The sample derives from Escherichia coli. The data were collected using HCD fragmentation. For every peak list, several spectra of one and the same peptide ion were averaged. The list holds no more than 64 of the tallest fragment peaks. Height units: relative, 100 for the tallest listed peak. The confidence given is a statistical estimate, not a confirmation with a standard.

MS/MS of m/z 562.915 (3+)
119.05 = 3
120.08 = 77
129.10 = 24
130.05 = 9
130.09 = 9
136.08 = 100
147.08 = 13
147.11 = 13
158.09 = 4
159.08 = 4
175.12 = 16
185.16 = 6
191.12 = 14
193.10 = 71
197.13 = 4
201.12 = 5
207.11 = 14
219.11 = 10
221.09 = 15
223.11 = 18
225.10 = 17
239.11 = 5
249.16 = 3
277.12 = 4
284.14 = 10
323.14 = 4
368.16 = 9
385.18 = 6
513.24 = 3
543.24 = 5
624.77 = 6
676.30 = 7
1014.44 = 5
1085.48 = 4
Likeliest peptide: GYFAYASNHYQTHQ
Reliability: 0.99
Mods: none | Formula: C77H99N21O23 | Monoisotopic mass: 1685.7223 Da | Matched intensity: 72% | Bonds covered: 10 of 13 | Protein: Glutarate 2-hydroxylase (glaH, P76621) | Organism: Escherichia coli | Order taken from the database: G1-Y2, S7-H9
Fragment annotation:
- 120.08: immonium F
- 130.05: y1-NH3
- 136.08: immonium Y
- 147.08: y1
- 159.08: internal AS
- 191.12: internal FA-CO
- 193.10: y3²⁺
- 219.11: internal FA
- 221.09: b2
- 239.11: internal TH
- 284.14: y2
- 368.16: b3
- 385.18: y3
- 513.24: y4
- 543.24: y9²⁺
- 624.77: y10²⁺
- 676.30: y5
- 1014.44: y8
- 1085.48: y9